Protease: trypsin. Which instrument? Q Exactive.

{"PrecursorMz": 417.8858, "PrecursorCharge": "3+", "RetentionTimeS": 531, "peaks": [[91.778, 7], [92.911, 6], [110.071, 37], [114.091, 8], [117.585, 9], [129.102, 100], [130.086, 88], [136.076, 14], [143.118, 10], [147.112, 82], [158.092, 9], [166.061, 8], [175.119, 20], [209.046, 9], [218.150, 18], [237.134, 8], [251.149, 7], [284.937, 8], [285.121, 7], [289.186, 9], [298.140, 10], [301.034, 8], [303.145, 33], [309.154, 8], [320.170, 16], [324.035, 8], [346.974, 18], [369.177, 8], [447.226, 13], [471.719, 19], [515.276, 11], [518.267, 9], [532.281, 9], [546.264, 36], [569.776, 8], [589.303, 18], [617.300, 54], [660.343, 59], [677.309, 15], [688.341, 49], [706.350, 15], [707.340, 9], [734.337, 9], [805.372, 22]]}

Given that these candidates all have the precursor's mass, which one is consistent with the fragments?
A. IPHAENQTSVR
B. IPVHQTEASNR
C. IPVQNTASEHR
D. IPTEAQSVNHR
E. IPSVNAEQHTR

Option B. Count of matched b and y ions: 2 for A, 6 for B, 3 for C, 2 for D and 2 for E.

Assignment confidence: 0.99
Fragment matches:
110.07: H immonium
158.09: y1-NH3
175.12: y1
447.23: y4
471.72: y8++
569.78: y10++
677.31: y6
805.37: y7